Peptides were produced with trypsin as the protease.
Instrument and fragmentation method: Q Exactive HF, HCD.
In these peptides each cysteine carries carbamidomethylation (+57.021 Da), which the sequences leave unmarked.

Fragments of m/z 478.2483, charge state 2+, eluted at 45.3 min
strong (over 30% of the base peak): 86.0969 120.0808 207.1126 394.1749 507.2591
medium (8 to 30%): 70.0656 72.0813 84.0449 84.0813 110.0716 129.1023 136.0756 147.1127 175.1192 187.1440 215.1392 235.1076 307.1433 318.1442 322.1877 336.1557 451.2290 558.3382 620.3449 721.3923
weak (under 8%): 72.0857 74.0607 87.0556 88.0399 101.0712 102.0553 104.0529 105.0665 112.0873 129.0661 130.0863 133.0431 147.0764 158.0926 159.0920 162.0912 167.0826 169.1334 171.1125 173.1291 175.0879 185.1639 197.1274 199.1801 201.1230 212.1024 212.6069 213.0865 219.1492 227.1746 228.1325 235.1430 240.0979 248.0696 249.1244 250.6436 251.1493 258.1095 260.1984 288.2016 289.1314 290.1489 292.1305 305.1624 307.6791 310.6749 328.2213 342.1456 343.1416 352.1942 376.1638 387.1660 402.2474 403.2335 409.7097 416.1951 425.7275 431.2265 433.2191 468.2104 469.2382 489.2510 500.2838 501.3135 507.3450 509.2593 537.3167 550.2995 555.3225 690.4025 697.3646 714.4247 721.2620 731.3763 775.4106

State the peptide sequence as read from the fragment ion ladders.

For precursor m/z 478.2483 and charge 2+: neutral mass 954.482 Da.

The y-ion series, read from the C-terminus, with a start of 19.018 (water plus a proton):
y1 147.1127: +128.0949 = K
y2 307.1433: +160.0306 = C(+57.02)
y3 394.1749: +87.0316 = S
y4 507.2591: +113.0842 = L/I
y5 620.3449: +113.0858 = L/I
y6 721.3923: +101.0474 = T
Going from the last y ion to the whole peptide (MH+): 234.10 = a gap, perhaps A + Y, or F + S, or H + P

b fragments, read from the N-terminus, starting with one proton (1.007):
b2 235.1076: +234.1003 = a gap, perhaps A + Y, or F + S, or H + P
b3 336.1557: +101.0481 = T

Partial sequence: [gap 234.1003]TLLSCK. Leu and Ile weigh the same, so both are written L.

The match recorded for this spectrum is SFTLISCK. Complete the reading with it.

SF accounts for the 234.1003 gap (calc. 234.100).
The peptide's calculated mass is 954.484 Da.

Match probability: 0.99
Peak identities:
ion	m/z
a2	207.1126
y3	394.1749
imm F	120.0808
y4	507.2591
imm L/I	86.0969
b2	235.1076
y6	721.3923
y1-H2O	129.1023
y2	307.1433
internal TL-CO	187.1440
y5	620.3449
b3-H2O	318.1442
y1	147.1127
internal TL	215.1392
imm K-NH3	84.0813
b3	336.1557
imm T	74.0607
y1-NH3	130.0863
internal TL-H2O	197.1274
internal IS	201.1230
internal SC	248.0696
y7-H2O^2+	425.7275
b4-H2O	431.2265
internal LI-CO	199.1801
y2-H2O	289.1314
internal FT	249.1244
internal TLI	328.2213
y5^2+	310.6749
internal LI	227.1746
y4-H2O	489.2510
y3-H2O	376.1638
internal IS-CO	173.1291
imm C(cam)	133.0431
y6-H2O^2+	352.1942